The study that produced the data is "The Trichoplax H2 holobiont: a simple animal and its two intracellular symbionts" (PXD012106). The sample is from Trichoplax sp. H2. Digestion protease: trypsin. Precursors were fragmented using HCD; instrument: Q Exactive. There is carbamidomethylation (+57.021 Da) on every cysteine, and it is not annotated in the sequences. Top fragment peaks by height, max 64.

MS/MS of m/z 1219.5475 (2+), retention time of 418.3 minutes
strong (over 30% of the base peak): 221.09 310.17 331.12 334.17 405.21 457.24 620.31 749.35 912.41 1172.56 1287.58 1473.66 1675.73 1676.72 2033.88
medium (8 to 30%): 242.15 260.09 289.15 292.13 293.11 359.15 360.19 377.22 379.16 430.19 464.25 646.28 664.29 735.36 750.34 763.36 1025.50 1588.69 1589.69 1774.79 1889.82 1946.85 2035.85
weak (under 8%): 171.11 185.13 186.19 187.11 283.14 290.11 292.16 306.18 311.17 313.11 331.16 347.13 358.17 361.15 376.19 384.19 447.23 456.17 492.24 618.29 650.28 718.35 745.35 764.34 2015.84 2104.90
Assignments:
y_2 +YK	310.17
y_3 +F	457.24
y_4 +Y	620.31
y_5 +E	749.35
y_6 +Y	912.41
y_7 +L	1025.50
y_8 +F	1172.56
y_9 +D	1287.58
y_10 +W	1473.66
y_11 +D	1588.69
y_12 +S	1675.73
y_13 +V	1774.79
y_14 +D	1889.82
y_15 +G	1946.85
y_16 +S	2033.88
y_17 +A	2104.90
b_2 +YG	221.09
b_3 +I	334.17
b_4 +A	405.21
b_5 +S	492.24
b_7 +GD	664.29
b_8 +V	763.36
y_2-H2O	292.16
y_16-H2O	2015.84
b_7-H2O	646.28
b_8-H2O	745.35
a_3	306.18
a_4	377.22
a_5	464.25
a_8	735.36
int GI	171.11
int IA	185.13
int VS	187.11
int GIA	242.15
int SGD	260.09
int YE	293.11
int ASGD	331.12
int SGDV	359.15
int DFL	376.19
int YEY	456.17
y_11 isotope	1589.69
y_12 isotope	1676.72
Suggested sequence: YGIASGDVSDWDFLYEYFYK - very strong, 99%
Mods: none; Formula: C118H152N22O35; Calculated mass: 2437.0790 Da; Precursor mass error: +0.6 ppm; Bond coverage: 17 of 19; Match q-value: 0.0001; Source protein: Aminopeptidase (TRIADDRAFT_35766, B3RU54); Position in protein: 750-769; Precursor neutral mass: 2437.080 Da; Stretches of unproven order: Y1-G2, Y19-K20